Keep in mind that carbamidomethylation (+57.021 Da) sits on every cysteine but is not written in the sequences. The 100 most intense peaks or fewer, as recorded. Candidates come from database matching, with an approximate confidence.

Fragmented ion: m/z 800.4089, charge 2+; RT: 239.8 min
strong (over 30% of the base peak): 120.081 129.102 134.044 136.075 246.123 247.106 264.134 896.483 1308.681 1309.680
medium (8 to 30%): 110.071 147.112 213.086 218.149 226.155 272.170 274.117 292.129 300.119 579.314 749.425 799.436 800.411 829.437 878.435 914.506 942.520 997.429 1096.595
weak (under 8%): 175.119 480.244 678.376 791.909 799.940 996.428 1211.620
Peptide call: QYPDSLFAVVFDAK - 99%
Mods: none
Chemical formula: C76H110N16O22
Precursor mass error: +3.2 ppm
Intensity explained: 67%
Bond coverage: 10 of 13
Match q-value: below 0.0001
Protein: DNA polymerase I (polA, Q88RK6)
Residues: 49-62
Stretches of unproven order: Q1-Y2, S5-L6, F11-D12
Matched peaks: immonium F (120.081); y1-H2O (129.102); immonium Y (136.075); y1 (147.112); internal PD (213.086); y2 (218.149); a2 (264.134); b2-H2O (274.117); b2 (292.129); internal PDS (300.119); y4 (480.244); y5 (579.314); y6 (678.376); y7 (749.425); y8 (896.483); y10 (1096.595); y11 (1211.620); y12 (1308.681); y12 M+1 (1309.680)

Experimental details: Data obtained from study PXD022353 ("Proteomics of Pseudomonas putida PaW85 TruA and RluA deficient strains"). Origin (species): Pseudomonas putida KT2440. The sample: strain: PaW85 (KT2440 isogenic); material: whole cells; genotype: wild type; medium: M9 glucose + casamino acids; time: mid-log phase. Proteolysis: trypsin. Measured on LTQ Orbitrap XL.